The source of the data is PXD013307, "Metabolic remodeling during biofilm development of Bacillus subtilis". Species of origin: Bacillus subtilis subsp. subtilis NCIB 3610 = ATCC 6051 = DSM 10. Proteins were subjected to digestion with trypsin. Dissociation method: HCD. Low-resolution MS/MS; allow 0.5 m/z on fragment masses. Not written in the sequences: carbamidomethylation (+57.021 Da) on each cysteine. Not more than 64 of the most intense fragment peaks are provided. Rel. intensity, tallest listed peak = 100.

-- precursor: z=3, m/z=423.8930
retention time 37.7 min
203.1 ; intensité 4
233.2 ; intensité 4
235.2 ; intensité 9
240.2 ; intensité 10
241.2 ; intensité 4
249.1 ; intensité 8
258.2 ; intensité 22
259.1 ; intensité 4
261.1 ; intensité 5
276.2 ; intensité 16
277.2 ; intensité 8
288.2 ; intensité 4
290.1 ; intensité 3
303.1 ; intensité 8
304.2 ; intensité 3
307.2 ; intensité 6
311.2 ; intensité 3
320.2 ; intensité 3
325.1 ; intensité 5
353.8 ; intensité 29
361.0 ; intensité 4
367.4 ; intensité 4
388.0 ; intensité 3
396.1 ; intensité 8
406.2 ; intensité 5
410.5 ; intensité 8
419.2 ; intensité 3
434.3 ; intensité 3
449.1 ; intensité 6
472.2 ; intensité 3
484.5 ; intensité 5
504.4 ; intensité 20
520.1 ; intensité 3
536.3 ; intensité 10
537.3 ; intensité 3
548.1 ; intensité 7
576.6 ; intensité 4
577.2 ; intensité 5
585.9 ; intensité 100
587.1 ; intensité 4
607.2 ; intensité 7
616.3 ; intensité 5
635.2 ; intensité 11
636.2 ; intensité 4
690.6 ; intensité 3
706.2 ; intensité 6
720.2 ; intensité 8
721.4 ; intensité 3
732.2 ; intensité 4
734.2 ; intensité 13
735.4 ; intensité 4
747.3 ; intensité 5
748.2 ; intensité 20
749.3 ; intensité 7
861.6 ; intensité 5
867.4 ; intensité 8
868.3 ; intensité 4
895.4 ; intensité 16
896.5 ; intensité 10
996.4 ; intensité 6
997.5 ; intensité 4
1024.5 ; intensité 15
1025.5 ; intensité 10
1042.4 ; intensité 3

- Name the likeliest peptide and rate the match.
  VYREWLFEK 0.99

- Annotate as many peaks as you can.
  {"a2": 235.2, "y2-18": 258.2, "y2": 276.2, "b3": 419.2, "y7^2+": 504.4, "y4": 536.3, "y4 isotope": 537.3, "b4": 548.1, "y8^2+": 585.9, "b5": 734.2, "b5 isotope": 735.4}

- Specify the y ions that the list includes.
  y2, y4, y7 and y8.